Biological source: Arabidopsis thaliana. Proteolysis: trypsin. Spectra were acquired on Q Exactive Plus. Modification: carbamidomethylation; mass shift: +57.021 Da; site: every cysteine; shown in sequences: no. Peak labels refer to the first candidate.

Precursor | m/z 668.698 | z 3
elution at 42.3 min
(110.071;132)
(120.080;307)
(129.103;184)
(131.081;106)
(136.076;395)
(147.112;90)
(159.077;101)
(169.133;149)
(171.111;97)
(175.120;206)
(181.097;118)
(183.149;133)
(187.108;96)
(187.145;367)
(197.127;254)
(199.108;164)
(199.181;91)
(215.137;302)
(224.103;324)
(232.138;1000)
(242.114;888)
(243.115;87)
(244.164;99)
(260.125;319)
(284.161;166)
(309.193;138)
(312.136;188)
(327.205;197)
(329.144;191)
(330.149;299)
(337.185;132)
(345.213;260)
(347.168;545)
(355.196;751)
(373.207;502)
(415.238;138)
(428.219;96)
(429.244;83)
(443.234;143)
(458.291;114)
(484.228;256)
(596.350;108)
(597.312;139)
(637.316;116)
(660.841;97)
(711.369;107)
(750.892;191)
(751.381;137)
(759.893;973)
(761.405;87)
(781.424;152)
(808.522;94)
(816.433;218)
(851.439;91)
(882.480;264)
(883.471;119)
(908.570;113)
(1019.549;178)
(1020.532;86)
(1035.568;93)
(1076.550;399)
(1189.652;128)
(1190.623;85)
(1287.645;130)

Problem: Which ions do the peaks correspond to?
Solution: y1 = 175.120, y2 = 232.138, y3 = 347.168, y4 = 484.228, y5 = 597.312, y7 = 781.424, y8 = 882.480, y9 = 1019.549, y10 = 1076.550, y11 = 1189.652, y12(2+) = 660.841, y13(2+) = 711.369, y14(2+) = 759.893, y15(2+) = 816.433, b2 = 159.077, b3 = 260.125, b4 = 373.207, y14-18(2+) = 750.892, y14-17(2+) = 751.381, b3-18 = 242.114, b4-18 = 355.196, a2 = 131.081, a4 = 345.213, int IG = 171.111, int PT-18 = 181.097, int PT = 199.108, int PTM-18 = 312.136, int PTM = 330.149, int IPTM = 443.234, int PTMIGH = 637.316, imm H = 110.071

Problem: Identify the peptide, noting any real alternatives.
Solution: ASTIIPTMIGHTIAIHN[+0.9840]GR
Assignment confidence: 99%

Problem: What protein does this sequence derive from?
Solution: Small ribosomal subunit protein uS19c (rps19, P56808), residues 37 to 55.

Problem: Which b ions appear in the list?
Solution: b2, b3 and b4.